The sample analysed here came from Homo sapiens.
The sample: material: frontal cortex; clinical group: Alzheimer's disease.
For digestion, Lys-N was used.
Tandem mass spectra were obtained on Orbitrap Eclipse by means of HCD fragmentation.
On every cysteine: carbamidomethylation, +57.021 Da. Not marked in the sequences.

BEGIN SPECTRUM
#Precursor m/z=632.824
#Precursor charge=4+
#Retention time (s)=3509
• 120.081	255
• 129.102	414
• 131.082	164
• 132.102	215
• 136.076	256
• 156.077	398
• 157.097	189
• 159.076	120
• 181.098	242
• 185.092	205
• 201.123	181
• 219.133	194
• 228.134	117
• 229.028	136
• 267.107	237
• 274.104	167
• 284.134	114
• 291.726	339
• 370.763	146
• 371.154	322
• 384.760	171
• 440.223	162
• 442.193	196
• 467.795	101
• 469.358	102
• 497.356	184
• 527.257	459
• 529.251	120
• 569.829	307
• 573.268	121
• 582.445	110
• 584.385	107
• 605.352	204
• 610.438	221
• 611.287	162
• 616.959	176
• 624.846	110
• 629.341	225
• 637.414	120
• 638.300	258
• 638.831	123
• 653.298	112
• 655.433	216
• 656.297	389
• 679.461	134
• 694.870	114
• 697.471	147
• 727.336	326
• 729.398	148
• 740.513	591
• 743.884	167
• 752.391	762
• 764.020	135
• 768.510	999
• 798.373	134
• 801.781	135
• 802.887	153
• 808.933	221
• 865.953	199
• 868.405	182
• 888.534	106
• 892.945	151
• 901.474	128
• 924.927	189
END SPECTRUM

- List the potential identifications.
  KKIYQNIQDGSLDLNAAESGVQH (almost certain, 99%)

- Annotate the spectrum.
  752.391: b13(2+); 527.257: y5; 129.102: b2(2+); 156.077: y1; 656.297: y6; 727.336: y7; 136.076: immonium Y; 267.107: y2-NH3; 808.933: b14(2+); 865.953: b15(2+); 868.405: y17-H2O(2+); 274.104: internal ESG; 743.884: b13-NH3(2+); 440.223: y4; 798.373: y8; 901.474: b16(2+); 284.134: y2; 694.870: b12(2+); 888.534: b7

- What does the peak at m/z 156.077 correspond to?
  The ion at m/z 156.077 is y1, corresponding to the last residue (H), charge 1+.

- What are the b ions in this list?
  b2, b7, b12, b13, b14, b15 and b16.

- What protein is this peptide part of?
  Ras-related protein Rab-14 (RAB14, P61106), residues 170 to 192.